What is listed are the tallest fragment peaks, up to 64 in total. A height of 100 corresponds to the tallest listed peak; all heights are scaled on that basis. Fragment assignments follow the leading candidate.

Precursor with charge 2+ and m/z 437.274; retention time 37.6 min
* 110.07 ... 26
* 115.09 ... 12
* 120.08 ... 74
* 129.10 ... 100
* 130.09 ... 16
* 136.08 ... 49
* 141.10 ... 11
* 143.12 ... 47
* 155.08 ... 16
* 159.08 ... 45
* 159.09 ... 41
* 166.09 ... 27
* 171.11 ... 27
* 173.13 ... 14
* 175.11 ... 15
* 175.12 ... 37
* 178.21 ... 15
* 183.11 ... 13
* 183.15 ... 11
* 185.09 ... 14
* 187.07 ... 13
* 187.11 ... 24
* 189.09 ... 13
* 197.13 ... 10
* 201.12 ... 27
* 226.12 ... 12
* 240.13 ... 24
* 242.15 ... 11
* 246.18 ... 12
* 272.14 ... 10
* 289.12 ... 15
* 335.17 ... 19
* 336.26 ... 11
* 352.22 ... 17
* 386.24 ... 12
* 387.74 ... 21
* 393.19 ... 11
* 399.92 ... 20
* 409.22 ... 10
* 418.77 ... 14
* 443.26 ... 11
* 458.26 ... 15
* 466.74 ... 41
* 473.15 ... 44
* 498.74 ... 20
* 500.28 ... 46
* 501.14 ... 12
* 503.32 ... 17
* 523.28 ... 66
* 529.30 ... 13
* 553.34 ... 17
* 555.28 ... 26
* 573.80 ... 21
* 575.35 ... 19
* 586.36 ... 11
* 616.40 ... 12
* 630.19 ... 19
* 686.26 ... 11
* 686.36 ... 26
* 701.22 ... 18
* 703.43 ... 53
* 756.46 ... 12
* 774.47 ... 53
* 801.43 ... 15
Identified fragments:
* 246.18 = y2 +KV
* 503.32 = y4 +KE
* 616.40 = y5 +I
* 703.43 = y6 +S
* 352.22 = y6(2+)
* 774.47 = y7 +A
* 387.74 = y7(2+)
* 171.11 = b2 +VA
* 756.46 = b7
* 240.13 = b3-18
* 143.12 = a2
Proposed sequence: VASIKEKV
Est. probability: 0.99
Modified residues: none
Monoisotopic mass: 872.5331 Da
Explained intensity: 20%
Bonds covered: 6 of 7
From protein: KRR1 small subunit processome component homolog (KRR1, Q13601)
Protein positions: 343-350
Precursor neutral mass: 872.533 Da

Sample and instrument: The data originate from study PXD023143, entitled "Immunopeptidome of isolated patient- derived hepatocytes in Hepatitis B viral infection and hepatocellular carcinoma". The specimen is from Homo sapiens. Conditions of this sample: extract: HLA-I bound peptides (immunoprecipitation). The peptides went into the measurement without being digested by a protease. Fragmentation: HCD; instrument: Orbitrap Fusion Lumos.